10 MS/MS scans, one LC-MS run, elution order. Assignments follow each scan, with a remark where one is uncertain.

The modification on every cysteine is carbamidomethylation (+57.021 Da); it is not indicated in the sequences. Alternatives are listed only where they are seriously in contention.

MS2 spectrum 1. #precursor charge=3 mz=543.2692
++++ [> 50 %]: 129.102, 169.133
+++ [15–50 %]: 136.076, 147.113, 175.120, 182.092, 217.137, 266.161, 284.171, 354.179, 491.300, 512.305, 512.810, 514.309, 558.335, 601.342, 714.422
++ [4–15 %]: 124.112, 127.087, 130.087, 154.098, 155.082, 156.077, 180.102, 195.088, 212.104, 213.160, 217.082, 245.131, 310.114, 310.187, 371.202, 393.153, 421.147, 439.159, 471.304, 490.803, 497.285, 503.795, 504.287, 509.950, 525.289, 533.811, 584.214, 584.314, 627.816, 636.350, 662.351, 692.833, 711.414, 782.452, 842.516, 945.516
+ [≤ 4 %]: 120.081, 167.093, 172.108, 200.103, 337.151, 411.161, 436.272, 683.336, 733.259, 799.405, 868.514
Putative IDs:
* LMEDGHYAADKIHK [confident]
Mass error: +2.1 ppm; Bond coverage: 7 of 13; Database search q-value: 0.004; Taxon: Dreissena polymorpha
Fragment matches: y1-H2O+ at 129.102, y1-NH3+ at 130.087, Y immonium at 136.076, y1+ at 147.113, a2+ at 217.137, b2+ at 245.131, y2-H2O+ at 266.161, y2+ at 284.171, internal DGH at 310.114, internal EDGH at 439.159, y11++ at 627.816, y12-H2O++ at 683.336, y6+ at 711.414, y7+ at 782.452, y8+ at 945.516

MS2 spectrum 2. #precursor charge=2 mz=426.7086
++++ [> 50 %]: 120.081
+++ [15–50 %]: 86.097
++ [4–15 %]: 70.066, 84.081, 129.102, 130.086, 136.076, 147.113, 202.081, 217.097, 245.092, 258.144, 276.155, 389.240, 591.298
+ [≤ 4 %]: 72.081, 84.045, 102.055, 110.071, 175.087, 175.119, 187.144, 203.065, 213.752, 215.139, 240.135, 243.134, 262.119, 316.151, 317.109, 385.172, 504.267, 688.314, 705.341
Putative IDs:
* FNSDLEK [tentative]
* FNSDIEK [tentative]
Leucine and isoleucine cannot be told apart here.
Fragment matches for the first candidate: E-H2O immonium at 84.045, K-NH3 immonium at 84.081, L/I immonium at 86.097, E immonium at 102.055, F immonium at 120.081, y1-H2O+ at 129.102, y1-NH3+ at 130.086, y1+ at 147.113, internal NS at 202.081, internal SD at 203.065, internal LE-CO at 215.139, internal LE at 243.134, b2-NH3+ at 245.092, y2-H2O+ at 258.144, b2+ at 262.119, y2+ at 276.155, internal SDL at 316.151, internal NSD at 317.109, y3+ at 389.240, y4+ at 504.267, y5+ at 591.298, y6-NH3+ at 688.314, y6+ at 705.341

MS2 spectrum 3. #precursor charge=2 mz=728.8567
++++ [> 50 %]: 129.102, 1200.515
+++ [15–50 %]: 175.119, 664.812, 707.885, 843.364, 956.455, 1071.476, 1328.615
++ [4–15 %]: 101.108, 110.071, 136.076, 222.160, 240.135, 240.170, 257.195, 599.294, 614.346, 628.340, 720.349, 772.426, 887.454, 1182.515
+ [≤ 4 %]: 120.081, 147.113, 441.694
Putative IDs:
* KKEDLDENFYR [confident]
Mass error: -0.4 ppm; Bond coverage: 7 of 10; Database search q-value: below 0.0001; Taxon: Dreissena polymorpha
Fragment matches: a1+ at 101.108, F immonium at 120.081, Y immonium at 136.076, y1+ at 175.119, b2-NH3+ at 240.170, b2+ at 257.195, y4+ at 599.294, b5+ at 614.346, y10++ at 664.812, prec-NH3++ at 720.349, y6+ at 843.364, y7+ at 956.455, y8+ at 1071.476, y9-H2O+ at 1182.515, y9+ at 1200.515, y10+ at 1328.615

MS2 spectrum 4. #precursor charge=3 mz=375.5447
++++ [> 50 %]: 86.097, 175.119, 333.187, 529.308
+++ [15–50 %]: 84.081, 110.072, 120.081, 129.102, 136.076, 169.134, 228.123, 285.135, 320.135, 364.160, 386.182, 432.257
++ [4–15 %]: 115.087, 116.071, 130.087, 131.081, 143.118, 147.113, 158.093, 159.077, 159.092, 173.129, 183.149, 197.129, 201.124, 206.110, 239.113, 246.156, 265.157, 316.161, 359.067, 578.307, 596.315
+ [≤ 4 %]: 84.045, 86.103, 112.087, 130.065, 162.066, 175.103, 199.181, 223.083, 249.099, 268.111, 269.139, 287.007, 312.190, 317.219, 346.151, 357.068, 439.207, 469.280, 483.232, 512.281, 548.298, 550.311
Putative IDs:
* FHTPLPVSAR [confident]
Mass error: -1.4 ppm; Bond coverage: 8 of 9; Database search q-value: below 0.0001
Fragment matches: L/I immonium at 86.097, H immonium at 110.072, R-NH3 immonium at 112.087, F immonium at 120.081, internal SA-CO at 131.081, y1-NH3+ at 158.093, internal SA at 159.077, internal PV-CO at 169.134, y1+ at 175.119, internal PV at 197.129, internal HT at 239.113, y2+ at 246.156, y5++ at 265.157, b2+ at 285.135, internal TPL at 312.190, y3-NH3+ at 316.161, y3+ at 333.187, b3+ at 386.182, y4+ at 432.257, b4+ at 483.232, y5-NH3+ at 512.281, y5+ at 529.308, b5-H2O+ at 578.307, b5+ at 596.315

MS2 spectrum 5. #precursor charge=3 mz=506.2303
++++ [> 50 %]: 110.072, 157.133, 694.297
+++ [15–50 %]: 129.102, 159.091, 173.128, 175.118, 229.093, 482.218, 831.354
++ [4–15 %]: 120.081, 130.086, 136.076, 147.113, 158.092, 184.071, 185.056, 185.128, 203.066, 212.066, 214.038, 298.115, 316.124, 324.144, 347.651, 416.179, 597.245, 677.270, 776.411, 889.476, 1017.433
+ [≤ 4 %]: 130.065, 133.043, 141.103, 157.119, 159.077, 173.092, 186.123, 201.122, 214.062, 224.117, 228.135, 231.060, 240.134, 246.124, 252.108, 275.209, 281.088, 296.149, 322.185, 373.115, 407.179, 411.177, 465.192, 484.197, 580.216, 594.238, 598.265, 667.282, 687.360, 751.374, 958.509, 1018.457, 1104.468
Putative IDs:
* ALNNSWHPDCFR [confident]
Mass error: +0.9 ppm; Bond coverage: 9 of 11; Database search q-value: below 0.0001; Taxon: Dreissena polymorpha
Fragment matches: H immonium at 110.072, F immonium at 120.081, C(cam) immonium at 133.043, a2+ at 157.133, y1-NH3+ at 158.092, W immonium at 159.091, y1+ at 175.118, b2+ at 185.128, internal LN at 228.135, internal NN at 229.093, internal WH-CO at 296.149, internal NNS-H2O at 298.115, internal NNS at 316.124, y2+ at 322.185, internal WH at 324.144, y5++ at 347.651, internal PDC at 373.115, y6-H2O++ at 407.179, internal SWH at 411.177, y6++ at 416.179, y3-NH3+ at 465.192, y3+ at 482.218, y4-NH3+ at 580.216, y4+ at 597.245, y5-NH3+ at 677.270, y5+ at 694.297, y6+ at 831.354, y7+ at 1017.433, y8+ at 1104.468

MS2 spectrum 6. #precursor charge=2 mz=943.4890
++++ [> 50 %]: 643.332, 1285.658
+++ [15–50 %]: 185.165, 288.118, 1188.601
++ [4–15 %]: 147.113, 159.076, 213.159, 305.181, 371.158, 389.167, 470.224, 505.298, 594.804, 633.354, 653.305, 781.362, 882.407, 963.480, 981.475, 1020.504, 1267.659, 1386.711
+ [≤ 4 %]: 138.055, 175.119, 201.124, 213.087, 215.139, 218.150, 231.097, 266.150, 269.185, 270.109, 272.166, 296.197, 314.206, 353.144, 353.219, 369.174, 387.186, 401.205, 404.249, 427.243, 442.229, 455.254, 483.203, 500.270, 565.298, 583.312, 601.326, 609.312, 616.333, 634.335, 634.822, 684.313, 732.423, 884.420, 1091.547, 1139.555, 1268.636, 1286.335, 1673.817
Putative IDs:
* VLTGETPPAGCAVQTVSAK [confident]
Mass error: +1.0 ppm; Bond coverage: 15 of 18; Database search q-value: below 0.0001; Taxon: Dreissena polymorpha
Fragment matches: y1+ at 147.113, internal TG at 159.076, a2+ at 185.165, y2-NH3+ at 201.124, internal ET-H2O at 213.087, b2+ at 213.159, internal LT at 215.139, y2+ at 218.150, internal ET at 231.097, internal PPA at 266.150, internal TGE-H2O at 270.109, internal TGE at 288.118, b3-H2O+ at 296.197, y3+ at 305.181, b3+ at 314.206, b4-H2O+ at 353.219, internal TGET at 389.167, internal LTGE at 401.205, y4+ at 404.249, internal PPAGC at 483.203, b5+ at 500.270, y5+ at 505.298, b6-H2O+ at 583.312, y12++ at 594.804, b6+ at 601.326, y6-NH3+ at 616.333, y6+ at 633.354, y13-H2O++ at 634.335, y13-NH3++ at 634.822, y13++ at 643.332, y7+ at 732.423, y9+ at 963.480, y10+ at 1020.504, y11+ at 1091.547, y12+ at 1188.601, y13-H2O+ at 1267.659, y13-NH3+ at 1268.636, y13+ at 1285.658, y14+ at 1386.711, y17+ at 1673.817

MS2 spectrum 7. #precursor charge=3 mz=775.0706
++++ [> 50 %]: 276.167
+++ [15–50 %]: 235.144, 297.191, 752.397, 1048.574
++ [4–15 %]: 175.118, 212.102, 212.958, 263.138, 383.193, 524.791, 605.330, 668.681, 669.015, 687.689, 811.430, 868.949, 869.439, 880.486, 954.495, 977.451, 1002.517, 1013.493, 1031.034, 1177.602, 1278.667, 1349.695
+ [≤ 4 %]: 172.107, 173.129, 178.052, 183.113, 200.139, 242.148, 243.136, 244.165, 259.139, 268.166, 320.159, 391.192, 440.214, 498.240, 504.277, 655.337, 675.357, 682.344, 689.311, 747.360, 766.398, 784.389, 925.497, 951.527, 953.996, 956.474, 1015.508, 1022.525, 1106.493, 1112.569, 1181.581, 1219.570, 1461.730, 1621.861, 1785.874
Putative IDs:
* VYGPGLDSGKATEPAKFTIDTR [confident]
Mass error: +1.9 ppm; Bond coverage: 19 of 21; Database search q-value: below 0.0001; Taxon: Dreissena polymorpha
Fragment matches: y1+ at 175.118, internal KA at 200.139, internal GPG at 212.102, a2+ at 235.144, y2-NH3+ at 259.139, b2+ at 263.138, internal PGL at 268.166, y2+ at 276.167, internal PAK at 297.191, b3+ at 320.159, internal PGLD at 383.193, y3+ at 391.192, y4+ at 504.277, y9++ at 524.791, y5+ at 605.330, y19+++ at 668.681, y19+++ M+1 at 669.015, y12++ at 675.357, y20+++ at 687.689, y6+ at 752.397, y15++ at 811.430, y16++ at 868.949, y7+ at 880.486, y17++ at 925.497, y8+ at 951.527, y18++ at 953.996, b10-H2O+ at 956.474, y19++ at 1002.517, b20-H2O++ at 1015.508, y20-NH3++ at 1022.525, y20++ at 1031.034, y9+ at 1048.574, y21++ at 1112.569, y10+ at 1177.602, y11+ at 1278.667, y12+ at 1349.695, y15+ at 1621.861

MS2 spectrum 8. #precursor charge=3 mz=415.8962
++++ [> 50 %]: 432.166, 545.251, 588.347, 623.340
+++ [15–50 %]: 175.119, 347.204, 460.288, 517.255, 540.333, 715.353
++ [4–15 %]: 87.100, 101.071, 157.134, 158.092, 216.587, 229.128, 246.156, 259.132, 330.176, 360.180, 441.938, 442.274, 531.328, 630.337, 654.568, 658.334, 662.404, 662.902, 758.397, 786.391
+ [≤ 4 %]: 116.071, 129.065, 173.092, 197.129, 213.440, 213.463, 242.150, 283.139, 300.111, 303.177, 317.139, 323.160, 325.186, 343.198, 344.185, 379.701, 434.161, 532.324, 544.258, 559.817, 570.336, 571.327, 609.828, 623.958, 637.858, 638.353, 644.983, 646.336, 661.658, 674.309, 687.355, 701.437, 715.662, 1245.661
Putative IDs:
* CRDIIGALTAR [confident]
Mass error: +0.7 ppm; Bond coverage: 9 of 10; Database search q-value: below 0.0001
Fragment matches: internal GA-CO at 101.071, internal GA at 129.065, y1-NH3+ at 158.092, internal TA at 173.092, y1+ at 175.119, b3++ at 216.587, y2-NH3+ at 229.128, internal IGA at 242.150, y2+ at 246.156, b2-NH3+ at 300.111, b2+ at 317.139, y3-NH3+ at 330.176, internal GALT at 343.198, y3+ at 347.204, b3+ at 432.166, y4-H2O+ at 442.274, y4+ at 460.288, a4+ at 517.255, y5+ at 531.328, b4+ at 545.251, y6-H2O+ at 570.336, y6+ at 588.347, prec++ at 623.340, a5+ at 630.337, b5+ at 658.334, y7+ at 701.437, b6+ at 715.353, a7+ at 758.397, b7+ at 786.391

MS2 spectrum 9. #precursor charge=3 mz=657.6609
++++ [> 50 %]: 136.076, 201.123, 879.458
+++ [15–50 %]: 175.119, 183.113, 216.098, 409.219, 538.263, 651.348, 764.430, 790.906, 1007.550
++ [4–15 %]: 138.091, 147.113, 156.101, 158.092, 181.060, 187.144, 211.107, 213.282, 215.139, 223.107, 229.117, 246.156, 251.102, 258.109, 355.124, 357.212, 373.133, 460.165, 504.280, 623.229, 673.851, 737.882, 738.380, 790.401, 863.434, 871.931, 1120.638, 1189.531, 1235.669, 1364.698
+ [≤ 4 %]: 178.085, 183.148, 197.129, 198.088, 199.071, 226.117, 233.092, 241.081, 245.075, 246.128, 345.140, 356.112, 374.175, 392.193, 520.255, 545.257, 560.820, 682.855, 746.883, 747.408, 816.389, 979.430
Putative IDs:
* EVYSQEDIKDLIEYAR [confident]
Mass error: -1.2 ppm; Bond coverage: 14 of 15; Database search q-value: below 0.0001; Taxon: Dreissena polymorpha
Fragment matches: Y immonium at 136.076, y1-NH3+ at 158.092, y1+ at 175.119, internal SQ-H2O at 198.088, a2+ at 201.123, b2-H2O+ at 211.107, internal SQ at 216.098, internal YS-CO at 223.107, b2+ at 229.117, internal YS-H2O at 233.092, internal ED at 245.075, y2+ at 246.156, internal YS at 251.102, internal QE at 258.109, internal SQE at 345.140, internal QED-H2O at 355.124, internal DIK at 357.212, internal QED at 373.133, b3-H2O+ at 374.175, y3-NH3+ at 392.193, y3+ at 409.219, internal SQED at 460.165, y8++ at 504.280, y4-H2O+ at 520.255, y4+ at 538.263, y9++ at 560.820, y5+ at 651.348, y11-H2O++ at 673.851, y11++ at 682.855, y12-H2O++ at 737.882, y12-NH3++ at 738.380, y12++ at 746.883, y6-NH3+ at 747.408, y6+ at 764.430, y13++ at 790.401, y13++ M+1 at 790.906, y14++ at 871.931, y7+ at 879.458, y8+ at 1007.550, y9+ at 1120.638, b10-H2O+ at 1189.531, y10+ at 1235.669, y11+ at 1364.698

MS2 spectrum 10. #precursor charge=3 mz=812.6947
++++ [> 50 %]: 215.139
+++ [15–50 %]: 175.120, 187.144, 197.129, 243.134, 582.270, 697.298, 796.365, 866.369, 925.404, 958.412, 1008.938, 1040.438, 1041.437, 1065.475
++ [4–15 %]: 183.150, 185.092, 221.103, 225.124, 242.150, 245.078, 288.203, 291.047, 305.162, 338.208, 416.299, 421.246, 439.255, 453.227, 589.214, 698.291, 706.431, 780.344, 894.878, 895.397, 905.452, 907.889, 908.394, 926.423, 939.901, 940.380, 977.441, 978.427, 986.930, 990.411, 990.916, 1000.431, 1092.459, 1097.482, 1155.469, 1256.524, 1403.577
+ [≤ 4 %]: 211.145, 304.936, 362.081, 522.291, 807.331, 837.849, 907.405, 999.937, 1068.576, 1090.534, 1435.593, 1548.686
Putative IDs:
* ELLTTM(+15.99)GDRFTDDEVDEMFR [confident]
Mass error: +0.1 ppm; Bond coverage: 15 of 19; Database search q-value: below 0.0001; Taxon: Dreissena polymorpha
Fragment matches: y1+ at 175.120, a2+ at 215.139, b2-H2O+ at 225.124, b2+ at 243.134, internal DE at 245.078, y2-NH3+ at 305.162, b3-H2O+ at 338.208, b4-H2O+ at 439.255, y3+ at 453.227, y4+ at 582.270, y5+ at 697.298, y12++ at 780.344, y6+ at 796.365, y13++ at 837.849, y14++ at 866.369, y7-H2O+ at 907.405, y7-NH3+ at 908.394, y7+ at 925.404, y16-CH4SO++ at 958.412, y16++ at 990.411, y16++ M+1 at 990.916, y8+ at 1040.438, y8+ M+1 at 1041.437, y18-CH4SO++ at 1065.475, y18++ at 1097.482, y9+ at 1155.469, y10+ at 1256.524, y11+ at 1403.577

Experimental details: In terms of species, the sample is from Dreissena polymorpha. Proteolytic enzyme: trypsin. Run on Q Exactive HF.